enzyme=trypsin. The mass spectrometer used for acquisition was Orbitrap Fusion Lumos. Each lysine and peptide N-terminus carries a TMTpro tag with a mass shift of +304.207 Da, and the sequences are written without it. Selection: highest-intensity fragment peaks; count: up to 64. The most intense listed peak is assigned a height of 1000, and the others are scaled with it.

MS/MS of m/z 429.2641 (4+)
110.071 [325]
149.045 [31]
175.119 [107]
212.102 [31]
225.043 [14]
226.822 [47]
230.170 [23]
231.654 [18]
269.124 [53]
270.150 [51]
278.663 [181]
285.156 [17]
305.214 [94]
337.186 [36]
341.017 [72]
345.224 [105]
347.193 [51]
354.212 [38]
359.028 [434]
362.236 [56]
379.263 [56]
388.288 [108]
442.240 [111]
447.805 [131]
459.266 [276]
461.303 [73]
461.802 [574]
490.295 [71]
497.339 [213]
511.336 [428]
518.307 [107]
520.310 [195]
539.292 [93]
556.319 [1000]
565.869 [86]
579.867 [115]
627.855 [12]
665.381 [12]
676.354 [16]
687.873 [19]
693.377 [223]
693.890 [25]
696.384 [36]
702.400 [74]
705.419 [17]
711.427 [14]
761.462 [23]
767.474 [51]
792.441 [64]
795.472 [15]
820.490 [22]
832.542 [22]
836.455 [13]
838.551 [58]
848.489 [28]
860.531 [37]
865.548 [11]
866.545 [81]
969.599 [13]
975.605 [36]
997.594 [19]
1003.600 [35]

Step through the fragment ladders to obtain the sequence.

The uncharged mass of the precursor at m/z 429.2641 (4+) is 1713.027 Da.

Reading from the C-terminal end, the y series starts at water plus a proton (19.018):
y1 175.119: +156.101 = R
y3 345.224: +170.105 = a gap (could be A + V, or G + L/I, in either order)
y4 459.266: +114.042 = N
y5 556.319: +97.053 = P
y6 693.377: +137.058 = H
y7 792.441: +99.064 = V
Delta mass, final y ion to intact peptide (MH+): 921.59 = a gap, left open

Starting from a proton (1.007), the b series reads from the N-terminus:
b1 362.236: +361.229 = G with the terminal +304.21
b2 490.295: +128.059 = Q

The complement of y 792.441 lies 432.31 from b 490.295: K(+304.21)

From these steps alone: GQKVHPN<gap 170.105>R.

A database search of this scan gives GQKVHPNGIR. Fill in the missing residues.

GI weighs 170.106, for the gap of 170.105.
Calculated mass 1713.030 Da; observed 1713.027 Da.

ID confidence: high
Peak annotations: 110.071 -> immonium H | 175.119 -> y1 | 212.102 -> internal PN | 269.124 -> internal PNG | 270.150 -> y5-NH3 2+ | 278.663 -> y5 2+ | 285.156 -> internal NGI | 305.214 -> cleaved tag | 345.224 -> y3 | 347.193 -> y6 2+ | 362.236 -> b1 | 442.240 -> y4-NH3 | 459.266 -> y4 | 461.802 -> b3 2+ | 490.295 -> b2 | 511.336 -> b4 2+ | 539.292 -> y5-NH3 | 556.319 -> y5 | 579.867 -> b5 2+ | 676.354 -> y6-NH3 | 693.377 -> y6 | 705.419 -> b8-NH3 2+ | 761.462 -> b9-H2O 2+ | 792.441 -> y7